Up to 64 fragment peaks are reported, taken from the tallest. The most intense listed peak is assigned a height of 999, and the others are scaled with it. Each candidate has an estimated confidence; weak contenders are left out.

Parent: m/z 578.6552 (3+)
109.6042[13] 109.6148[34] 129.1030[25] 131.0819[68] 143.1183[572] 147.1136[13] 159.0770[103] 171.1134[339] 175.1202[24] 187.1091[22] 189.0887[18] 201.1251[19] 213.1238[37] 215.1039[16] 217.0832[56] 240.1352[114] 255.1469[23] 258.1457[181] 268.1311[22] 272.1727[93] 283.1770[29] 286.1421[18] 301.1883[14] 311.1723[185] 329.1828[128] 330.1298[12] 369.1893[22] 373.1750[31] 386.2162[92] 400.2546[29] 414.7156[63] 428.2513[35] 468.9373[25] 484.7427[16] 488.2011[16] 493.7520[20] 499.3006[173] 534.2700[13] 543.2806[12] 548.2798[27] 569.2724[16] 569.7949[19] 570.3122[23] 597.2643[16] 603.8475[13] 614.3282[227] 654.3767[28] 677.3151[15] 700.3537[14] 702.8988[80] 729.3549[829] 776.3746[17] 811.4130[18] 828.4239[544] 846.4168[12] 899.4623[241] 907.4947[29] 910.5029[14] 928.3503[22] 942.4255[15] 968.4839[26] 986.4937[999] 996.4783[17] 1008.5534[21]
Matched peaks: 175.12 (y1); 907.49 (y7); 1008.55 (y8); 603.85 (y10++); 654.38 (y11++); 702.90 (y12++); 468.94 (y12+++); 217.08 (b2); 189.09 (a2)
Top hit: SEIPTVVTPTKDYKR (probable)
Modified residues: none
Monoisotopic mass: 1732.9359 Da
Mass error: +4.5 ppm
Cleavages seen: 7 of 14
Protein: Tetrahydromethanopterin S-methyltransferase subunit G (mtrG, Q6LWY8)
Residues: 2-16
Protein's organism: Methanococcus maripaludis

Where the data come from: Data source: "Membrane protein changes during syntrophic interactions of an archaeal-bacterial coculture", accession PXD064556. Organisms in this study: Nitratidesulfovibrio vulgaris str. Hildenborough and Methanococcus maripaludis S2. Recorded for this sample: material: whole cells; medium: CCMA medium, anaerobic, 37 °C; time: stationary phase. The protease used was trypsin. Fragment spectra were generated by HCD and measured on Orbitrap Exploris 480.